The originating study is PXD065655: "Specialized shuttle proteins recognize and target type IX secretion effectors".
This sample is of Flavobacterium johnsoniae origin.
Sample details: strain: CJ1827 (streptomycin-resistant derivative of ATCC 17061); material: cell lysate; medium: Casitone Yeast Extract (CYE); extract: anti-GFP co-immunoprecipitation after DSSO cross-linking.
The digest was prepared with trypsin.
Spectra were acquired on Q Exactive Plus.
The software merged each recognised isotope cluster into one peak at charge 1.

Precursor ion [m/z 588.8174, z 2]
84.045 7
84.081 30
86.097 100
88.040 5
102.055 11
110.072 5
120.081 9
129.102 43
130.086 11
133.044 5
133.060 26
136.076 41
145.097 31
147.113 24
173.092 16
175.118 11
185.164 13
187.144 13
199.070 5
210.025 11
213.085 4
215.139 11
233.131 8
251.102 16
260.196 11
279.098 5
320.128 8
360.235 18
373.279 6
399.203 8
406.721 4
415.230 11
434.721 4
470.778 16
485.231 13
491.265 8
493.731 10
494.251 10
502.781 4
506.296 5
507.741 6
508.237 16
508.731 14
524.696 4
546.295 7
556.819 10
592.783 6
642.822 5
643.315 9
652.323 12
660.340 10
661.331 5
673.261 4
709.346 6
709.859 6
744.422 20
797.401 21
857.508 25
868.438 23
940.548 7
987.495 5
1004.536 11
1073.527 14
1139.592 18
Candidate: TAM(ox)LDQQLIK (0.99)
Mods: oxidation on M3
Molecular formula: C50H89N13O17S
Monoisotopic mass: 1175.6220 Da
Precursor error: -1.5 ppm
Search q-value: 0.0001
Source protein: Hypothetical lipoprotein (Fjoh_3915, A5FCZ6)
Location: 268-277
Species: Flavobacterium johnsoniae
Order not shown by the fragments: T1-A2, D5-Q7
Fragment assignments:
84.045	immonium Q-NH3
84.081	immonium K-NH3
86.097	immonium L/I
88.040	immonium D
129.102	y1-H2O
130.086	y1-NH3
145.097	a2
147.113	y1
173.092	b2
260.196	y2
320.128	b3
373.279	y3
470.778	y8-CH4SO++
485.231	internal-LDQQ
502.781	y8++
556.819	parent-CH4SO++
744.422	y6
857.508	y7
940.548	y8-CH4SO
1004.536	y8